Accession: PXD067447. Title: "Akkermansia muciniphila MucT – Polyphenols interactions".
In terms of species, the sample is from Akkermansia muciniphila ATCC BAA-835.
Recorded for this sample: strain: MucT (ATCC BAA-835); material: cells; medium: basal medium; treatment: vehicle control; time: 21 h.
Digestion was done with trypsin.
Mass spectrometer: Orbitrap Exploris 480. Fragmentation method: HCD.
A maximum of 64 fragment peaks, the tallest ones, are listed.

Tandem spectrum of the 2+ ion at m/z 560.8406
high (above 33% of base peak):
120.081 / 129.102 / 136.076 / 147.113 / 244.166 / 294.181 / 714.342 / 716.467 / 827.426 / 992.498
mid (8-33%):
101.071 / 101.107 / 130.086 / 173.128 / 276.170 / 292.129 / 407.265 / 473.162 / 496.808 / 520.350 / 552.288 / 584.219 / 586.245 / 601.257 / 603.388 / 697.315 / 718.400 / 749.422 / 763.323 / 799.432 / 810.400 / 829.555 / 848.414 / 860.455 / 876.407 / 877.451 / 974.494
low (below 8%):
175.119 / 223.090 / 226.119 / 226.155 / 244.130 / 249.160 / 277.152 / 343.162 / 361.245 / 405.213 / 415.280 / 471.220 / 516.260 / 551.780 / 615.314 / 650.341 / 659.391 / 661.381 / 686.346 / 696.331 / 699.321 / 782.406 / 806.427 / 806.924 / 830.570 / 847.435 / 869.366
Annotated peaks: a2 (101.07); imm. K (101.11); y1-H2O (129.10); y1-NH3 (130.09); imm. Y (136.08); y1 (147.11); b3 (292.13); y3 (361.25); b4 (405.21); y7++ (415.28); y8++ (496.81); y5 (603.39); b6-NH3 (615.31); y6 (716.47); y7 (829.56)
Proposed peptides: {"GAYLLNKTLK": "high, 99%"}
Modifications: none | Precursor mass error: +1.3 ppm | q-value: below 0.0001 | Source protein: Large ribosomal subunit protein uL22 (rplV, B2UMT4) | Protein positions: 43-52 | Species: Akkermansia muciniphila
Probably co-isolated: KDQNDLIFK/2 at m/z 560.81, with b2 (244.13); y2 (294.18); y3 (407.27); y4 (520.35); b5 (601.26); b6 (714.34); y6 (749.42); b7 (827.43); b8 (974.49)